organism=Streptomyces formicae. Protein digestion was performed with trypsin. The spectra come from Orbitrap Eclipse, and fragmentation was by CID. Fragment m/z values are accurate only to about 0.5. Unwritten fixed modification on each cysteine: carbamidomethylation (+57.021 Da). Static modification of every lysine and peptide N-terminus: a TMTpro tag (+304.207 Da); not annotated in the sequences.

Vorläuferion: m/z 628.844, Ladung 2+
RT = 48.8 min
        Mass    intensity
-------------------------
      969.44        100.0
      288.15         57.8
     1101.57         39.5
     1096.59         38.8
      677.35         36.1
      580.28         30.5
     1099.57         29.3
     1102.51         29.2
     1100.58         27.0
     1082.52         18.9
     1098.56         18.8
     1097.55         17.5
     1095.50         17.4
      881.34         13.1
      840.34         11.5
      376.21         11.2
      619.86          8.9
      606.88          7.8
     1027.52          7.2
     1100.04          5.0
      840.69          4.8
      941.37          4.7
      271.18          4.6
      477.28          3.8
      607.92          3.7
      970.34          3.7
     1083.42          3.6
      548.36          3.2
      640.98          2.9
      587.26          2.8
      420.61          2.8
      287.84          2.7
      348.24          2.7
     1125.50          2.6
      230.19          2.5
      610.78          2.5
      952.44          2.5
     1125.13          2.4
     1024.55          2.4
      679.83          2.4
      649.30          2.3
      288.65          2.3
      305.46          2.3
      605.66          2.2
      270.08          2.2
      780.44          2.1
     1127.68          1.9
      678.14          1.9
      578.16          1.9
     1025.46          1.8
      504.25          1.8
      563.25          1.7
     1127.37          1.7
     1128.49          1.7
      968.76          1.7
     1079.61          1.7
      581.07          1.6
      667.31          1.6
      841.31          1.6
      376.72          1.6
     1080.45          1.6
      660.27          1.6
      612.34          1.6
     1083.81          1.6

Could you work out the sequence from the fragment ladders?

For the precursor at m/z 628.844 in charge state 2+, the neutral mass is 1255.673 Da.

y series, C-terminal residue first, counted from water plus a proton (19.018):
y2 288.15: +269.13 = a gap, perhaps L/I + R
y4 580.28: +292.13 = a gap, perhaps E + Y
y6 780.44: +200.16 = a gap, perhaps A + E, or L/I + S, or T + V
y7 881.34: +100.90 = T
Between the last y ion and the whole peptide (MH+): 375.34 = A with the terminal +304.21

b series, N-terminal residue first, counted from a proton (1.007):
b1 376.21: +375.20 = A with the terminal +304.21
b2 477.28: +101.07 = T
b3 548.36: +71.08 = A
b4 677.35: +128.99 = E
b5 840.34: +162.99 = Y
b6 969.44: +129.10 = E
b7 1082.52: +113.08 = L/I
Delta (MH+ - H2O - last b): 156.15 = R

With a calculated mass of 1255.673 Da, ATAEYEIR is the matched peptide. Telling L from I takes more than these masses.

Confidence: 0.99
What each peak is: 270.08 [y2-H2O], 271.18 [y2-NH3], 288.15 [y2], 348.24 [a1], 376.21 [b1], 477.28 [b2], 548.36 [b3], 580.28 [y4], 619.86 [prec-H2O(2+)], 649.30 [a4], 677.35 [b4], 780.44 [y6], 840.34 [b5], 881.34 [y7], 952.44 [b6-NH3], 969.44 [b6], 970.34 [b6 M+1], 1082.52 [b7], 1083.42 [b7 M+1]